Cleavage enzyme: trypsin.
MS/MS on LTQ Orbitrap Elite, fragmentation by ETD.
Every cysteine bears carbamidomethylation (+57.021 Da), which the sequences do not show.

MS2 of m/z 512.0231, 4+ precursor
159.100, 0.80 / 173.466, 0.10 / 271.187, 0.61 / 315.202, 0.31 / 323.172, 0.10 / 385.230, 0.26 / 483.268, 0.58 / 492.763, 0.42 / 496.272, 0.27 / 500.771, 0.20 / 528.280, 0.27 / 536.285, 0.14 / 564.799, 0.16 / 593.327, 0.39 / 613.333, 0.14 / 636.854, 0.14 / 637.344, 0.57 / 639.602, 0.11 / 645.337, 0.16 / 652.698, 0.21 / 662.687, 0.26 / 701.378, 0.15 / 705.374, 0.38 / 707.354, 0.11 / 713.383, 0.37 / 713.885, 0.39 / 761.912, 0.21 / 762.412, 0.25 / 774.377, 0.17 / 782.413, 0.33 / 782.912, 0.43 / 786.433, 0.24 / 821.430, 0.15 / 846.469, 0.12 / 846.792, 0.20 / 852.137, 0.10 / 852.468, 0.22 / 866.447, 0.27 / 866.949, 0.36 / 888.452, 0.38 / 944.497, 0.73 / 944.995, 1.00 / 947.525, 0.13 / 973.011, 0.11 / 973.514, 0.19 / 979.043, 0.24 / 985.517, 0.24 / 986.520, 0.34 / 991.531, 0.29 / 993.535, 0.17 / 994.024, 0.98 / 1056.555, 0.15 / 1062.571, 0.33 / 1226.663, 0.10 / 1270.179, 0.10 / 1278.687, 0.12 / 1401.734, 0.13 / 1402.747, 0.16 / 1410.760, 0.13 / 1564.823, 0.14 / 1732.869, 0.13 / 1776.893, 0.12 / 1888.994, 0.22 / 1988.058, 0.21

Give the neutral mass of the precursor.
Neutral mass = 4 × (m/z − 1.00728) = 2044.063 Da.

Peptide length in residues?
19 residues.

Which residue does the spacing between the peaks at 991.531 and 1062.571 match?
The interval measures 71.040 and matches alanine (A), residue mass 71.037.

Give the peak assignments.
z1 (159.100) | z2 (315.202) | z5 (645.337) | z5^2 (323.172) | z6 (774.377) | z8^2 (492.763) | z9^2 (528.280) | z11^2 (613.333) | z13^2 (705.374) | z15^2 (782.413) | z17^2 (888.452) | c2 (271.187) | c4 (483.268) | c6 (637.344) | c8 (821.430) | c10 (991.531) | c10^2 (496.272) | c11 (1062.571) | c13^2 (636.854) | c14^2 (701.378) | c16^2 (786.433) | c17^2 (866.447) | c18^2 (944.497) | z9+H (1056.555) | z11+H (1226.663) | z13+H (1410.760) | z15+H (1564.823) | z15^2 M+1 (782.912) | c17^2 M+1 (866.949) | c18^2 M+1 (944.995)

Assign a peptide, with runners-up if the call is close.
1. RPDPGPSPLGAIPELGCRR: 0.99

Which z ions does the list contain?
z1, z2, z5, z6, z8, z9, z11, z13, z15 and z17.

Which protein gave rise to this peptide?
IQ motif and Sec7 domain 1 (Iqsec1, A0A1D5RM83), residues 67 to 85.